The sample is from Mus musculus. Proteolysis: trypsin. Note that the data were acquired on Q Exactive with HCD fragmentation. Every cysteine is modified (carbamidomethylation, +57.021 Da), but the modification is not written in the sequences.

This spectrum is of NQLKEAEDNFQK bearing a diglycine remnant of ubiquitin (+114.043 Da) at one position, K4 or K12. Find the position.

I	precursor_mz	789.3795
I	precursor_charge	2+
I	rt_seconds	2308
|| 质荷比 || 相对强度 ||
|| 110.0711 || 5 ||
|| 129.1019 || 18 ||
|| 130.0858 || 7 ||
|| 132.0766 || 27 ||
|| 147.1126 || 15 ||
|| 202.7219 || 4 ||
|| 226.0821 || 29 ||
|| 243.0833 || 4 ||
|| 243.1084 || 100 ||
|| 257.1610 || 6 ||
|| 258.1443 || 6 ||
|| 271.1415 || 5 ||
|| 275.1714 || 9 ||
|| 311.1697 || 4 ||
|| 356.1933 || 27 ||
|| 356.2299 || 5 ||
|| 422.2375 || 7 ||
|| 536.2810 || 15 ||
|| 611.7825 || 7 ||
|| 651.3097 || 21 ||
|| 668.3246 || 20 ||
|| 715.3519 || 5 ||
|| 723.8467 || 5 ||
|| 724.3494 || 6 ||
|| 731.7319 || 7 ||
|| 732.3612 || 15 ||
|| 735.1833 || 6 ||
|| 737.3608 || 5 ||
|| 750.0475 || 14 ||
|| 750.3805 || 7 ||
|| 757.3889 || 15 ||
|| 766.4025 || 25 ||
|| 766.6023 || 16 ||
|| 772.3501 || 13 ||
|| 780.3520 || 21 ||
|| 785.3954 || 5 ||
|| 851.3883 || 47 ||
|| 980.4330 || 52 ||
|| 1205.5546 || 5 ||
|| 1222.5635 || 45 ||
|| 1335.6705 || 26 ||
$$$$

The fragment evidence, y(5) at 651.3097, y(7) at 851.3883 and y(8) at 980.4330, agrees with K4 but not with K12. The site turns out to be K4: NQLK(gg)EAEDNFQK.

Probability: 0.99
Explained peaks:
y(1)-H2O 129.1019
y(1)-NH3 130.0858
y(1) 147.1126
b(2)-NH3 226.0821
b(2) 243.1084
y(2)-H2O 257.1610
y(2)-NH3 258.1443
y(2) 275.1714
b(3) 356.1933
internal LK(gg) 356.2299
y(3) 422.2375
y(4) 536.2810
y(9)++ 611.7825
y(5) 651.3097
y(10)++ 668.3246
y(11)-NH3++ 723.8467
y(11)-NH3++ isotope 724.3494
y(11)++ 732.3612
y(6) 780.3520
y(7) 851.3883
y(8) 980.4330
y(9)-NH3 1205.5546
y(9) 1222.5635
y(10) 1335.6705